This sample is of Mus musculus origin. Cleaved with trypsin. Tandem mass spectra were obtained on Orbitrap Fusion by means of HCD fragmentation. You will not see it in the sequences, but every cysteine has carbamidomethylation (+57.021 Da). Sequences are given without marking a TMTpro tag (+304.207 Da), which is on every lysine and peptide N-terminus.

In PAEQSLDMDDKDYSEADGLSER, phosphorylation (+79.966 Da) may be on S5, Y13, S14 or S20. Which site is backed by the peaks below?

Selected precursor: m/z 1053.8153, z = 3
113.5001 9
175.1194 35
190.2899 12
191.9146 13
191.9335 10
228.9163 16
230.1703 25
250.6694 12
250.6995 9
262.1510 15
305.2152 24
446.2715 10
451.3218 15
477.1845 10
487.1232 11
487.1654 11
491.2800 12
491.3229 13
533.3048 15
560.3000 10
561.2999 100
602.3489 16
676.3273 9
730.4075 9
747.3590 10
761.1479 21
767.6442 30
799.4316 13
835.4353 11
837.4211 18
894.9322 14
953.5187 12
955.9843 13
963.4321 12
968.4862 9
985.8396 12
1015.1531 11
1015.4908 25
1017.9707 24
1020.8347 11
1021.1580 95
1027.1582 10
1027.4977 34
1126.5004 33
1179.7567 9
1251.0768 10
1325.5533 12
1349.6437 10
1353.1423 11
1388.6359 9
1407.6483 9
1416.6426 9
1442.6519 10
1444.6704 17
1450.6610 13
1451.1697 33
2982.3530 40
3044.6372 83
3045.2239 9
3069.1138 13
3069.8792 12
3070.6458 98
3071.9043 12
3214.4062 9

Placement on S5 fits y12²⁺ at 837.4211, y15²⁺ at 1017.9707 and y10 at 1126.5004; placement on Y13 does not. y12²⁺ at 837.4211, y15²⁺ at 1017.9707 and y10 at 1126.5004 can be explained by S5 but not by S14. On the basis of y5 at 561.2999, y15²⁺ at 1017.9707 and y10 at 1126.5004, the site that fits is S5, not S20. Modified at S5: PAEQS[+79.9663]LDMDDKDYSEADGLSER.

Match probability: 99%
Identified fragments:
- y1, 175.1194
- tag ion, 305.2152
- y5, 561.2999
- b3, 602.3489
- y6, 676.3273
- b4, 730.4075
- y7, 747.3590
- b5-H3PO4, 799.4316
- y12²⁺, 837.4211
- y13²⁺, 894.9322
- y9, 963.4321
- b12-H3PO4²⁺, 968.4862
- y15²⁺, 1017.9707
- parent-H3PO4³⁺, 1021.1580
- y10, 1126.5004
- b17-H3PO4²⁺, 1251.0768
- b10-H3PO4, 1388.6359